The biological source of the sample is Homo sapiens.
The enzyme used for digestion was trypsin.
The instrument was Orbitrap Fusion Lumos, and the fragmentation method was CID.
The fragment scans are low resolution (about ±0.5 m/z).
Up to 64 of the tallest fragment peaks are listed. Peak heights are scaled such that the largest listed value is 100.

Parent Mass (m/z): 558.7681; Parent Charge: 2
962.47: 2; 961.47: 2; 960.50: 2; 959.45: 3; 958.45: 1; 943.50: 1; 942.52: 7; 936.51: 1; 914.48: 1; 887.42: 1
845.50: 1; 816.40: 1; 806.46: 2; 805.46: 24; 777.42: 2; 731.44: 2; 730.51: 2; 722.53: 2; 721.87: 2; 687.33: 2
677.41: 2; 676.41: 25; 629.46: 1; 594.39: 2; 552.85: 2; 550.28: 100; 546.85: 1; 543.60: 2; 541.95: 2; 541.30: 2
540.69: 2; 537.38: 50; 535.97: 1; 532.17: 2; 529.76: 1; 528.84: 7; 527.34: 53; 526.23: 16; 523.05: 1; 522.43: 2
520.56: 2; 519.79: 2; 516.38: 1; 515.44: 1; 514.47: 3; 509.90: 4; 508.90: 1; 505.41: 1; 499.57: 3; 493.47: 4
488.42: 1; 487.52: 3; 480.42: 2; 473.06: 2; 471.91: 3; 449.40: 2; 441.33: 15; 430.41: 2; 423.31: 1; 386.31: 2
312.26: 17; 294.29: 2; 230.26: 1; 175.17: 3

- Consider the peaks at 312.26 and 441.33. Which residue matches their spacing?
  For a gap of 129.07, the match is glutamate (E), with residue mass 129.04.

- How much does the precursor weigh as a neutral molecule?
  1115.522 Da, the result of (m/z minus 1.00728) times 2.

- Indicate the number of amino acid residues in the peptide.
  Peptide length = 7 residues.

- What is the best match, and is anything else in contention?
  (tmt)-AEMDEHR [probable]

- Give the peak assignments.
  y1 175.17
y2 312.26
b2 430.41
y3 441.33
b4 676.41
b4 isotope 677.41
b5 805.46
b5 isotope 806.46
b6 942.52
b6 isotope 943.50